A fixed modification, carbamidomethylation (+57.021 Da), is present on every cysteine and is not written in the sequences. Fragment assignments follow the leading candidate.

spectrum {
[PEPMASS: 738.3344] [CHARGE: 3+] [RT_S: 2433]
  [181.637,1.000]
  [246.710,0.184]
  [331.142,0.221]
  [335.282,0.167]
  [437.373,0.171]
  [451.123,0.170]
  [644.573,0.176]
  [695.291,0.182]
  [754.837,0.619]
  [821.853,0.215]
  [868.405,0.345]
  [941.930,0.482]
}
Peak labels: y13^2 at 754.84, y15^2 at 868.41, y16^2 at 941.93, b3 at 331.14
Possible sequences:
- LGCFNLSMEGHANCVNYVK (60%)
Precursor neutral mass: 2211.981 Da

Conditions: The sample analysed here came from Saccharomyces cerevisiae. Peptides were produced with trypsin as the protease. Tandem mass spectra were obtained on Orbitrap Eclipse by means of HCD fragmentation.